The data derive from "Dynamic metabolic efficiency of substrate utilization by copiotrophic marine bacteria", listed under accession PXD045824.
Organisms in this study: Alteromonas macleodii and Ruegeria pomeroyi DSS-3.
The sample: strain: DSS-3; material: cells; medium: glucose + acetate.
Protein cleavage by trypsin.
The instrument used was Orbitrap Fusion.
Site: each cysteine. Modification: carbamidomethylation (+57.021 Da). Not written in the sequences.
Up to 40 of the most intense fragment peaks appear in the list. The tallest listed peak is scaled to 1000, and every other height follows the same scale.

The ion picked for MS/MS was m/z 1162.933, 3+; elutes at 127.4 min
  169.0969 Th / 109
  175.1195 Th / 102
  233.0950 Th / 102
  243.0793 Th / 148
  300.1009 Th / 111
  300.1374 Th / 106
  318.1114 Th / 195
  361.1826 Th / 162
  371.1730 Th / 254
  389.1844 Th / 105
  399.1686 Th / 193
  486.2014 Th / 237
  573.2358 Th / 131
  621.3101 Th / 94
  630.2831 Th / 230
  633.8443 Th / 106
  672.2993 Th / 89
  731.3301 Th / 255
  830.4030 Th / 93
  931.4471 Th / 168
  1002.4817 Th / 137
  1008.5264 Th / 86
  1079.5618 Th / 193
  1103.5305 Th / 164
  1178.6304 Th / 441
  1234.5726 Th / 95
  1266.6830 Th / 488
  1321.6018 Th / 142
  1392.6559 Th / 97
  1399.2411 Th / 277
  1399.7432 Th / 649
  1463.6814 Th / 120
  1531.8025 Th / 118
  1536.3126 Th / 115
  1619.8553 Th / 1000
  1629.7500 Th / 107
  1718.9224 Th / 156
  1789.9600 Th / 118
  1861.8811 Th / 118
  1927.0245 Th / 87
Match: EMGVSSVPTFIVANQHAVPGAQPPELWEQVIR
ID confidence: good
Not ruled out: none
Modified residues: none
Formula: C157H244N42O46S
Explained intensity: 54%
Organism: Ruegeria pomeroyi
Neutral mass: 3485.777 Da
Peak annotations: 175.1195 y1 +R | 1266.6830 y10 | 633.8443 y10^2+ | 1619.8553 y14 | 1718.9224 y15 +V | 1789.9600 y16 +A | 1927.0245 y17 +H | 1399.2411 y25^2+ | 318.1114 b3 +EMG | 243.0793 b2-18 | 300.1009 b3-18 | 399.1686 b4-18 | 486.2014 b5-18 | 573.2358 b6-18 | 672.2993 b7-18 | 233.0950 a2 | 1399.7432 y25^2+ M+1